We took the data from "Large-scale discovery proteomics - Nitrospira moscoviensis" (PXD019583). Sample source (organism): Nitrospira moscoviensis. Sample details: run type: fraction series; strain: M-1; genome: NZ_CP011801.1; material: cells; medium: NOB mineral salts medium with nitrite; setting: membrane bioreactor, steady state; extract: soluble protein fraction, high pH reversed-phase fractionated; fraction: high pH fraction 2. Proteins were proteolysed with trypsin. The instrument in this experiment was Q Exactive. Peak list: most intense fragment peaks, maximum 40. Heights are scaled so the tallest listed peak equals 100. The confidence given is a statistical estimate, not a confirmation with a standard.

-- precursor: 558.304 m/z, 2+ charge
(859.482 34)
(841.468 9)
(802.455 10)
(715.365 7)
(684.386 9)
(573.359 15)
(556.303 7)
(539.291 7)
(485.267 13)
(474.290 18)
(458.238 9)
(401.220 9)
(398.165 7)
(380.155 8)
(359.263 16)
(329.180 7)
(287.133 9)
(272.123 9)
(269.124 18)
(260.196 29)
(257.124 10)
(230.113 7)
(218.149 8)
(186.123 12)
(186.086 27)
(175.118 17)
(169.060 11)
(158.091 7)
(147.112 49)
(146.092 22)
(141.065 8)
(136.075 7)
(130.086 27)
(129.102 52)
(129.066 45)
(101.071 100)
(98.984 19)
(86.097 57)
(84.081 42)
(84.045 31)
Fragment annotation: 147.112 [y(1) +K], 260.196 [y(2) +L], 359.263 [y(3) +V], 474.290 [y(4) +D], 573.359 [y(5) +V], 802.455 [y(7) +TQ], 859.482 [y(8) +G], 129.066 [b(2) +AG], 257.124 [b(3) +Q], 129.102 [y(1)-H2O], 130.086 [y(1)-NH3], 684.386 [y(6)-NH3], 841.468 [y(8)-H2O], 485.267 [y(9)-H2O^2+], 398.165 [b(5)-NH3], 101.071 [a(2)], 158.091 [int. GQ-CO], 186.086 [int. GQ], 230.113 [int. TQ], 269.124 [int. QGT-H2O], 287.133 [int. QGT], 329.180 [int. TQV], 84.045 [imm Q-NH3], 84.081 [imm K-NH3], 86.097 [imm L/I]
Top candidate: AGQGTQVDVLK
Probability: 0.99
Modified residues: none
Share of listed intensity explained: 80%
Bond coverage: 8 of 10
Protein match: Putative heavy metal efflux pump protein CzcC (NITMOv2_2911, A0A0K2GFD8)
Organism: Nitrospira moscoviensis
Neutral mass: 1114.593 Da